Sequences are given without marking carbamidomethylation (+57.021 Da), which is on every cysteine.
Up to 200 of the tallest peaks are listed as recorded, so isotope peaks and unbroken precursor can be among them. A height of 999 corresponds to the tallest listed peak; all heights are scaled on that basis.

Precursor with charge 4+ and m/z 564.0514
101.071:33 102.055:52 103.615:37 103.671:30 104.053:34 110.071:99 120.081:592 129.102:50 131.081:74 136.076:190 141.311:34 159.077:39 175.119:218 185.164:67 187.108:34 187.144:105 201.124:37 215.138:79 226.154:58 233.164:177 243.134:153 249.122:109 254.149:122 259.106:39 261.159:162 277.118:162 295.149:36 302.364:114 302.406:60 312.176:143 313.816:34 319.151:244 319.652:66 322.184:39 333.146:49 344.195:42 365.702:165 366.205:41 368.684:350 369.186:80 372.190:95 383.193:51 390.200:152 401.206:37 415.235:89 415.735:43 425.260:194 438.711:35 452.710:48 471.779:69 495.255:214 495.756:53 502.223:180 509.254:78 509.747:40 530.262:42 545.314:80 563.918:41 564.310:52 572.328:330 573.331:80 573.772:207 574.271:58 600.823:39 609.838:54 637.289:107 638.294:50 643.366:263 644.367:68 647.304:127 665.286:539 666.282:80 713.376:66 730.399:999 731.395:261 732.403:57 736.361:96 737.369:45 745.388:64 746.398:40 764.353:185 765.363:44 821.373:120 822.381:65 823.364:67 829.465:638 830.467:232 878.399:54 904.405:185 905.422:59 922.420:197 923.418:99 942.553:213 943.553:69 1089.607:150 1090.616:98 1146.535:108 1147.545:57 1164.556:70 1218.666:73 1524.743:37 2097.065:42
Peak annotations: {"175.12": "y1+ +R", "312.18": "y2+ +H", "425.26": "y3+ +L", "572.33": "y4+ +F", "643.37": "y5+ +A", "322.18": "y5++", "730.40": "y6+ +S", "365.70": "y6++", "829.47": "y7+ +V", "415.24": "y7++", "942.55": "y8+ +L", "471.78": "y8++", "1089.61": "y9+ +F", "545.31": "y9++", "1218.67": "y10+ +E", "609.84": "y10++", "502.22": "b4+", "665.29": "b5+ +Y", "333.15": "b5++", "764.35": "b6+ +V", "821.37": "b7+ +G", "922.42": "b8+ +T", "1164.56": "b10+ +LE", "295.15": "y2-NH3+", "713.38": "y6-NH3+", "600.82": "y10-H2O++", "904.41": "b8-H2O+", "452.71": "b8-H2O++", "509.25": "b9-H2O++", "509.75": "b9-NH3++", "1146.54": "b10-H2O+", "573.77": "b10-H2O++", "647.30": "b11-H2O++", "637.29": "a5+", "736.36": "a6+", "131.08": "internal GT-CO", "159.08": "internal GT", "187.11": "internal VS", "187.14": "internal TL-CO", "215.14": "internal TL", "233.16": "internal FL-CO", "243.13": "internal LE", "249.12": "internal EF-CO", "259.11": "internal EF-H2O", "261.16": "internal FL", "277.12": "internal EF", "372.19": "internal LEF-H2O", "390.20": "internal LEF", "401.21": "internal GTLE", "102.06": "immonium E", "110.07": "immonium H", "120.08": "immonium F", "136.08": "immonium Y", "366.21": "y6++ iso1", "415.74": "y7++ iso1", "573.33": "y4+ iso1", "574.27": "b10-H2O++ iso1", "638.29": "a5+ iso1", "644.37": "y5+ iso1", "666.28": "b5+ iso1", "731.40": "y6+ iso1", "732.40": "y6+ iso2", "737.37": "a6+ iso1", "765.36": "b6+ iso1", "822.38": "b7+ iso1", "830.47": "y7+ iso1", "905.42": "b8-H2O+ iso1", "923.42": "b8+ iso1", "943.55": "y8+ iso1", "1090.62": "y9+ iso1", "1147.55": "b10-H2O+ iso1"}
Suggested sequence: TERDYVGTLEFLVSAFLHR
How sure: 0.90
Other contenders: none
PTMs: none
Theoretical neutral mass: 2252.1590 Da
Precursor mass error: +7.8 ppm
Matched intensity: 81%
Cleavages seen: 15 of 18
Precursor neutral mass: 2252.176 Da

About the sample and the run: The study's record names Mus musculus and Rattus norvegicus. The sample: material: brain membrane fraction; treatment: none (input membranes); method: Q Exactive HF-X, HCD top25. Cleaved with trypsin. Method used for fragmentation: HCD.